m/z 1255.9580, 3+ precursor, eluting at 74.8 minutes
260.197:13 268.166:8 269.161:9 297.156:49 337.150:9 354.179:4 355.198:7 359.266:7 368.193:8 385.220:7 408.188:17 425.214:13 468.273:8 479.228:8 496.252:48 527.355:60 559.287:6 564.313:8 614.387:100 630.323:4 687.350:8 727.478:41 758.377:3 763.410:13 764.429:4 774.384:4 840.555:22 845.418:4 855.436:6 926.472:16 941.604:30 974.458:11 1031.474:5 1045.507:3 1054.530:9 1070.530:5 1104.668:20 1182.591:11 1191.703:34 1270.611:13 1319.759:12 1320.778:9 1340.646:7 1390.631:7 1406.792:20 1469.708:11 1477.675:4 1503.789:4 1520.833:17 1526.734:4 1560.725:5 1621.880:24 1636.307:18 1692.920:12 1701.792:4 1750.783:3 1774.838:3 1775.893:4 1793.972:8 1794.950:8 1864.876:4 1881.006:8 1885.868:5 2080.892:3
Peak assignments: [(260.197, "y2"), (359.266, "y3"), (527.355, "y5"), (614.387, "y6"), (727.478, "y7"), (840.555, "y8"), (941.604, "y9"), (1104.668, "y10"), (1191.703, "y11"), (1319.759, "y12"), (1406.792, "y13"), (1520.833, "y14"), (1621.880, "y15"), (1692.920, "y16"), (1793.972, "y17"), (1881.006, "y18"), (297.156, "b3"), (354.179, "b4"), (425.214, "b5"), (496.252, "b6"), (763.410, "b9"), (926.472, "b10"), (1054.530, "b11"), (1182.591, "b12"), (1469.708, "b15"), (1526.734, "b16"), (1885.868, "b20"), (337.150, "b4-NH3"), (408.188, "b5-NH3"), (479.228, "b6-NH3"), (269.161, "a3"), (268.166, "int(PGL)"), (355.198, "int(SPAV)"), (559.287, "int(PGLYQ)"), (687.350, "int(PGLYQQ)")]
Call: AQPGAAPGLYQQSAEGSSGQSTATNSQSYTIISPAVLK
Conf.: 0.99
Modified residues: none
Mass error: +0.8 ppm
Explained intensity: 79%
Source protein: RNA-binding protein 10 (Rbm10, Q99KG3)
Position in protein: 498-535
Precursor neutral mass: 3764.852 Da

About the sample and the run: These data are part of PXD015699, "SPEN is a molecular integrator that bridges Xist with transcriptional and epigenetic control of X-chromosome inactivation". Origin (species): Mus musculus. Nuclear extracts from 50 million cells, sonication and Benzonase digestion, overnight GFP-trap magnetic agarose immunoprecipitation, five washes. Recorded for this sample: material: nuclear extract; extract: GFP-trap immunoprecipitate. Protease: trypsin. Precursors were fragmented using HCD; instrument: Q Exactive HF-X.